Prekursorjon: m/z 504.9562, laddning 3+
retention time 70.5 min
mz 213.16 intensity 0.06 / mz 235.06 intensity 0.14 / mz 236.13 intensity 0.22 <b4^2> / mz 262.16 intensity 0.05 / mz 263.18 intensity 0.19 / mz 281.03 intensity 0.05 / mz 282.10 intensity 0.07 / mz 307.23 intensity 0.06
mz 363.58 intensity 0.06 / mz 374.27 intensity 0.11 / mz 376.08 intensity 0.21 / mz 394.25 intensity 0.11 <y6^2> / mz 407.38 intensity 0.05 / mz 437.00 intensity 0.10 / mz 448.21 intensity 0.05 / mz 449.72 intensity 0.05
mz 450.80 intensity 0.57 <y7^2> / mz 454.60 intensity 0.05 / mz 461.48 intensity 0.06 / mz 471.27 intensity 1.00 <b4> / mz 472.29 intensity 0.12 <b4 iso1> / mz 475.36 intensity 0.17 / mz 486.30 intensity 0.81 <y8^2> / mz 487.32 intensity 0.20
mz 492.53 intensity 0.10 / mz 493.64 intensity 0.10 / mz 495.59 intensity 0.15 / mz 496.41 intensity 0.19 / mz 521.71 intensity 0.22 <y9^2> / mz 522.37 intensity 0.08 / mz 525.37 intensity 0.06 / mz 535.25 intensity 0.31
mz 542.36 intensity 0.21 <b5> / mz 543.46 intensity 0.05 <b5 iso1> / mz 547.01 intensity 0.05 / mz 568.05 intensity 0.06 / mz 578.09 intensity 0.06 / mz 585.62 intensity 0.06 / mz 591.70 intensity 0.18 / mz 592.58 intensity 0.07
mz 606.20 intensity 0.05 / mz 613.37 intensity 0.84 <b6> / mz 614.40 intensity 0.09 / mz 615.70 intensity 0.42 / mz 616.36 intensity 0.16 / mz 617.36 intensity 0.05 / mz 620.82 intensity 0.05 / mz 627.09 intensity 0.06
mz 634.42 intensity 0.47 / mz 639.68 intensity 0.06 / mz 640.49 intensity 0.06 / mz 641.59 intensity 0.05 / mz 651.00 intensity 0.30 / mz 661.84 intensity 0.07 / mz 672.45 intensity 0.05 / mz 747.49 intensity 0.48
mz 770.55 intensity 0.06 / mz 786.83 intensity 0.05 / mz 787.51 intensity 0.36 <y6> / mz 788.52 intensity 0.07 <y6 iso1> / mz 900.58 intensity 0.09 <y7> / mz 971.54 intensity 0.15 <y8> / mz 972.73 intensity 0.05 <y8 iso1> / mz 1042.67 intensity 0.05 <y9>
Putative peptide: EEVIAALRQSIQR 90%
Modified residues: none
Chemical formula: C64H113N21O21
Explained intensity: 46%
From protein: Uncharacterized protein (SAMN04488494_0895, A0A1M7DZ16)
Position in protein: 11-23
Precursor neutral mass: 1511.847 Da

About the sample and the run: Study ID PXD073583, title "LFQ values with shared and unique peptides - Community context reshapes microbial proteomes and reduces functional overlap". The sample: medium: YCFA medium. The proteins had been digested by trypsin. Precursors were fragmented using CID. Fragment tolerance: 0.5 m/z.